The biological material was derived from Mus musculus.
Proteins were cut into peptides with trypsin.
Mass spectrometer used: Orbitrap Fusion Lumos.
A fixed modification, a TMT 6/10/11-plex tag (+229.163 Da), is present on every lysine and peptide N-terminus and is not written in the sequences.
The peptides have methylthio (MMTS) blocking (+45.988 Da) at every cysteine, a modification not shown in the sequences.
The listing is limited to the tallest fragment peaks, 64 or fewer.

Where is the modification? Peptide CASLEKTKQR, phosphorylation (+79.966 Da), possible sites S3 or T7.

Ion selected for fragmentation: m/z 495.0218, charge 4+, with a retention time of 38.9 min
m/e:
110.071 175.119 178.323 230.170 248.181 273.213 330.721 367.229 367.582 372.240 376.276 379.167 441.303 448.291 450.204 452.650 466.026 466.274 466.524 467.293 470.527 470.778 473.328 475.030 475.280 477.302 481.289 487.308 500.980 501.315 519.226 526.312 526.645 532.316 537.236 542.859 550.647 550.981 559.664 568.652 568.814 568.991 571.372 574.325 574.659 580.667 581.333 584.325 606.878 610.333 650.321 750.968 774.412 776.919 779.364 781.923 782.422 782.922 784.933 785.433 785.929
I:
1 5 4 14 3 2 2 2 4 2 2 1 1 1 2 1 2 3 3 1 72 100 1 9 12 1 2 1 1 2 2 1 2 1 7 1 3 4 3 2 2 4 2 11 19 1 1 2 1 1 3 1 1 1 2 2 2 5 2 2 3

The peptide is CASLEKT(ph)KQR; the site is T7. The ions b3 at 537.236, b6^2 at 568.814 and b5 at 779.364 fit T7 and not S3.

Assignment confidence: almost certain, 99%
Annotation:
470.778 → prec-H3PO4^4 M+1
470.527 → prec-H3PO4^4
230.170 → intact tag
537.236 → b3
175.119 → y1
650.321 → b4
450.204 → b2
568.814 → b6^2
779.364 → b5
372.240 → y4-H3PO4^2
330.721 → y3^2
519.226 → b3-H2O
610.333 → b7-H3PO4^2
379.167 → b1
750.968 → y9-H3PO4^2